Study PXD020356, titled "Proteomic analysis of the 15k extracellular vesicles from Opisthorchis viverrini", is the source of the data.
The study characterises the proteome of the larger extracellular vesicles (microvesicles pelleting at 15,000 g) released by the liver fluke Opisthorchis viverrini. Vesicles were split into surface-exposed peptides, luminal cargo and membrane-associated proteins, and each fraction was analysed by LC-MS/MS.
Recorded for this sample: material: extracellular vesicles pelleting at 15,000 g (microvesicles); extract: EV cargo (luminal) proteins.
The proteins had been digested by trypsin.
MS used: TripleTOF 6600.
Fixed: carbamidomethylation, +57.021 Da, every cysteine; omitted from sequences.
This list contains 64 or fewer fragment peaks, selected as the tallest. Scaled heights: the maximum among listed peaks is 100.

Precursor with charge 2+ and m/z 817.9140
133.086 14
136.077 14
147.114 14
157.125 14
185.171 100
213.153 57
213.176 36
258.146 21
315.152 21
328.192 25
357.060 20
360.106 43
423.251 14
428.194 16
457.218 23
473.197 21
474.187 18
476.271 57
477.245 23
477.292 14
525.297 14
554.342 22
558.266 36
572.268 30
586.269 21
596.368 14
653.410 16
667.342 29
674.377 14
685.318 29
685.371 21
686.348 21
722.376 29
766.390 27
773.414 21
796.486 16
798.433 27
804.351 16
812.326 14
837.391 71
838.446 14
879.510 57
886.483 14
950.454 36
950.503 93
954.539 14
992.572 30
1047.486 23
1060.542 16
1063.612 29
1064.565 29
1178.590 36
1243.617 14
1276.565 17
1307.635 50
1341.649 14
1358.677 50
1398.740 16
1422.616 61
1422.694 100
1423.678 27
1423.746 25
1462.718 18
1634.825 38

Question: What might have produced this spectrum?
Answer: VIDEDILDM[Oxidation]VSLEK - very strong

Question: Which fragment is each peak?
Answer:
y1	147.114
y2-H2O	258.146
b3	328.192
internal DED	360.106
y4	476.271
b5	572.268
b6-H2O	667.342
y6	722.376
y7-CH4SO	773.414
b7	798.433
y7	837.391
y8	950.503
y10	1178.590
y11	1307.635
b12-H2O	1341.649
y12-CH4SO	1358.677
y12	1422.694
precursor	1634.825

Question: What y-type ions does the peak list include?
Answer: y1, y4, y6, y7, y8, y10, y11 and y12.